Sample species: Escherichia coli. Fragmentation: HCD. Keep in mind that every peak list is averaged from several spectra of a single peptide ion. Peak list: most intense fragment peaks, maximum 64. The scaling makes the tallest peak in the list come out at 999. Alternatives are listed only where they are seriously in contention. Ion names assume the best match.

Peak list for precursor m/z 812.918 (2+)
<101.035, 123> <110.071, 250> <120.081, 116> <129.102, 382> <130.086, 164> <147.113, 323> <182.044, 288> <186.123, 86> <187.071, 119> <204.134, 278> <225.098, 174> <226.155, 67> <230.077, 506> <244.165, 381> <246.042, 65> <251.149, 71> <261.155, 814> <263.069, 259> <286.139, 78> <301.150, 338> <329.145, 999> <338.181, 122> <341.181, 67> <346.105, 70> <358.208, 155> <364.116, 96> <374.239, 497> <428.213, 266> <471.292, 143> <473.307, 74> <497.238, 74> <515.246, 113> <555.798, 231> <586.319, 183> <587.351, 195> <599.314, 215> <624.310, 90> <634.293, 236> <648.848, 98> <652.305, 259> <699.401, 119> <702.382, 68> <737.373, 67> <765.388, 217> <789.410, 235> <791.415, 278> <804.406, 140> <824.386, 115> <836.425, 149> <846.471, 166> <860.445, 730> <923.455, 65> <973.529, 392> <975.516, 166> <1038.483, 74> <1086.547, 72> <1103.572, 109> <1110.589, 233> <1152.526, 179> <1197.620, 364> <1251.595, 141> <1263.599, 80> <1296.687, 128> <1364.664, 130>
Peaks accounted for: 147.113 y1 +K, 204.134 y2 +G, 261.155 y3 +G, 374.239 y4 +L, 473.307 y5 +V, 587.351 y6 +N, 702.382 y7 +D, 789.410 y8 +S, 860.445 y9 +A, 973.529 y10 +I, 1110.589 y11 +H, 555.798 y11^2, 1197.620 y12 +S, 599.314 y12^2, 1296.687 y13 +V, 648.848 y13^2, 101.035 b1 +(+43.01)-G, 230.077 b2 +E, 329.145 b3 +V, 428.213 b4 +V, 515.246 b5 +S, 652.305 b6 +H, 765.388 b7 +I, 836.425 b8 +A, 923.455 b9 +S, 1038.483 b10 +D, 1152.526 b11 +N, 1251.595 b12 +V, 129.102 y1-H2O, 130.086 y1-NH3, 186.123 y2-H2O, 497.238 b5-H2O, 634.293 b6-H2O, 301.150 a3, 624.310 a6, 804.406 parent-NH3^2, 225.098 int SH, 251.149 int HI, 338.181 int SHI, 110.071 H immonium
Proposed sequence: (+43.01)-GEVVSHIASDNVLGGK - 0.99
PTMs: carbamylation on the N-terminus; Elemental formula: C68H113N21O25; Calculated mass: 1623.8216 Da; Bonds covered: 15 of 15; Protein: Ribose import binding protein RbsB (rbsB, P02925); Position in protein: 120-135; Order taken from the database: none